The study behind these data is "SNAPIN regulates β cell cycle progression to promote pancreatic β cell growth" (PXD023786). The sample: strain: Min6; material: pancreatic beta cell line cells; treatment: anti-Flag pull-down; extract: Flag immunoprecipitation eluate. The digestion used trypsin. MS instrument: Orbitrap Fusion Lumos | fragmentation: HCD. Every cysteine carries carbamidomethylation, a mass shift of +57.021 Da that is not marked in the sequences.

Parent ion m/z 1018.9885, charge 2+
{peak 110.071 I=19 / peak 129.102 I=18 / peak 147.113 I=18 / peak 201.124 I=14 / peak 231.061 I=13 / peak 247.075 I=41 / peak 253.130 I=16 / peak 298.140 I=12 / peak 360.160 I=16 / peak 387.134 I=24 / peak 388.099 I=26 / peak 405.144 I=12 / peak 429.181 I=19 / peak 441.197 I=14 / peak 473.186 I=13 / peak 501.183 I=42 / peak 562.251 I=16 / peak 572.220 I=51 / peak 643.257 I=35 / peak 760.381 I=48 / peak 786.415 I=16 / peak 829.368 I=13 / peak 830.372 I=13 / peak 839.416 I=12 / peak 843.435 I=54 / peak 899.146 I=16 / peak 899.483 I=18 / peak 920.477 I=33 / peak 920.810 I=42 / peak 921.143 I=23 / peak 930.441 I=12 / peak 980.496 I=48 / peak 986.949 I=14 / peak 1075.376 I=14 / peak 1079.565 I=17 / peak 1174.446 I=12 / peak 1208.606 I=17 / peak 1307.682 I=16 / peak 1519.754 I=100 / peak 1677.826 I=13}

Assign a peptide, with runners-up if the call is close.
MDISAPDVEVHGPEWNLK (confidence 99%)

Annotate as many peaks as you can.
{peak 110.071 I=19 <imm H> / peak 129.102 I=18 <y1-18> / peak 147.113 I=18 <y1> / peak 201.124 I=14 <int(IS)> / peak 231.061 I=13 <unassigned> / peak 247.075 I=41 <b2> / peak 253.130 I=16 <unassigned> / peak 298.140 I=12 <unassigned> / peak 360.160 I=16 <b3> / peak 387.134 I=24 <unassigned> / peak 388.099 I=26 <unassigned> / peak 405.144 I=12 <unassigned> / peak 429.181 I=19 <b4-18> / peak 441.197 I=14 <int(PDVE)> / peak 473.186 I=13 <unassigned> / peak 501.183 I=42 <unassigned> / peak 562.251 I=16 <unassigned> / peak 572.220 I=51 <unassigned> / peak 643.257 I=35 <unassigned> / peak 760.381 I=48 <y13^2> / peak 786.415 I=16 <y6> / peak 829.368 I=13 <b8> / peak 830.372 I=13 <b8+i> / peak 839.416 I=12 <y15^2> / peak 843.435 I=54 <y7> / peak 899.146 I=16 <unassigned> / peak 899.483 I=18 <unassigned> / peak 920.477 I=33 <unassigned> / peak 920.810 I=42 <unassigned> / peak 921.143 I=23 <unassigned> / peak 930.441 I=12 <unassigned> / peak 980.496 I=48 <y8> / peak 986.949 I=14 <unassigned> / peak 1075.376 I=14 <unassigned> / peak 1079.565 I=17 <y9> / peak 1174.446 I=12 <unassigned> / peak 1208.606 I=17 <y10> / peak 1307.682 I=16 <y11> / peak 1519.754 I=100 <y13> / peak 1677.826 I=13 <y15>}

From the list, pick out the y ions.
y1, y6, y7, y8, y9, y10, y11, y13 and y15.